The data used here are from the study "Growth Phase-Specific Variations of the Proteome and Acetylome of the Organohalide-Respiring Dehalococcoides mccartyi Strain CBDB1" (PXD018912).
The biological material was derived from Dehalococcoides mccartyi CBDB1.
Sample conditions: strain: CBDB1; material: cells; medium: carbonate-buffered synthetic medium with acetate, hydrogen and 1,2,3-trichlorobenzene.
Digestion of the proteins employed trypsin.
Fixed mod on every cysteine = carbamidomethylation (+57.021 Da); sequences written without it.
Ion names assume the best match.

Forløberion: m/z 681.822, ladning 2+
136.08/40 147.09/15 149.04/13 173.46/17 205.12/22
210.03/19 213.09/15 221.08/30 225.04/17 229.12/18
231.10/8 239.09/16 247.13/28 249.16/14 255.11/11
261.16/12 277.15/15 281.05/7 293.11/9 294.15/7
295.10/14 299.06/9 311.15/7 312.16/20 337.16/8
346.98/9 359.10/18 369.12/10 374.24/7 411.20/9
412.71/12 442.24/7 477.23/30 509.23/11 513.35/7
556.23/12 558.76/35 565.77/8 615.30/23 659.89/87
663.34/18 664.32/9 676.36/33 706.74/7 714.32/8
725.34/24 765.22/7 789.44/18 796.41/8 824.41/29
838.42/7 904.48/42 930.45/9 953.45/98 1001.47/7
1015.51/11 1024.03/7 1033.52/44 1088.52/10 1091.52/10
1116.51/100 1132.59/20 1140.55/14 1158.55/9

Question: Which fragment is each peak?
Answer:
y2 +LD 247.13
y9 1091.52
b6 725.34
b7 +V 824.41
b7(2+) 412.71
b8 +E 953.45
b8(2+) 477.23
b9 +Y 1116.51
b9(2+) 558.76
b10(2+) +L 615.30
y2-H2O 229.12
b2-NH3 255.11
a7 796.41
a9 1088.52
Y immonium 136.08

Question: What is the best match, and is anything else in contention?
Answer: DRPPCVVEYLD - 0.99
Looks chimeric with: ETVEDLSRLDSV [z=2] - y2 205.12, b2 231.10, y6 676.36, y7 789.44, y8 904.48, b8 930.45, y9 1033.52, y10 1132.59